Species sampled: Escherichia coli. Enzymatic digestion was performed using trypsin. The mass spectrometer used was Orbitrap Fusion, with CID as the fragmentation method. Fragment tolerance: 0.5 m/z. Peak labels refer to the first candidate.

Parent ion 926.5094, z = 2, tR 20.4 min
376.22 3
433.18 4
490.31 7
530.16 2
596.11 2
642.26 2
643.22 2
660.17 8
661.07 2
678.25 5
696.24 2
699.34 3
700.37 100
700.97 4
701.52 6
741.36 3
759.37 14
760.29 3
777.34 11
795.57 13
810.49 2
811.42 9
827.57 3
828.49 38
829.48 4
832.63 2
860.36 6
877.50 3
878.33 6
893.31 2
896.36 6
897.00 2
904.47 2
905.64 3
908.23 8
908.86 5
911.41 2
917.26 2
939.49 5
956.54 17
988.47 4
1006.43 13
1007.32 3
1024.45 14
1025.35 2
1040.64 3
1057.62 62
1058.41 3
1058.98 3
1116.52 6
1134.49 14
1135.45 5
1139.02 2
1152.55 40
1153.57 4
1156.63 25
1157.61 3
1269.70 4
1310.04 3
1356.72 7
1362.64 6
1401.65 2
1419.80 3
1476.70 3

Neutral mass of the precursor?
Evaluating 2 × (m/z − 1.00728) gives 1851.004 Da.

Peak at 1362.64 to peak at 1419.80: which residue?
The gap comes to 57.16. The residue that fits is glycine (G), residue mass 57.02.

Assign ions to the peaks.
376.22 y1 | 433.18 y2 | 490.31 y3 | 700.37 y5 | 828.49 y6 | 956.54 y7 | 1057.62 y8 | 1156.63 y9 | 1269.70 y10 | 1356.72 y11 | 696.24 b7 | 896.36 b9 | 1024.45 b10 | 1152.55 b11 | 1362.64 b13 | 1419.80 b14 | 1476.70 b15 | 810.49 y6-H2O | 811.42 y6-NH3 | 939.49 y7-NH3 | 1040.64 y8-NH3 | 678.25 b7-H2O | 777.34 b8-H2O | 878.33 b9-H2O | 1006.43 b10-H2O | 1134.49 b11-H2O | 1401.65 b14-H2O | 829.48 y6 isotope | 1007.32 b10-H2O isotope | 1025.35 b10 isotope | 1153.57 b11 isotope | 1157.61 y9 isotope

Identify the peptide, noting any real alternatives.
  STGSYSLVTQQPLGGK[+229.1629], probability 99%

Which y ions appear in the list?
y1, y2, y3, y5, y6, y7, y8, y9, y10 and y11.

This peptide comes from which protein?
DNA-directed RNA polymerase subunit beta (rpoB, P0A8V4), residues 1247 to 1262.

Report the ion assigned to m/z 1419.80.
m/z 1419.80 = b14; the first 14 residues (STGSYSLVTQQPLG), charge 1+.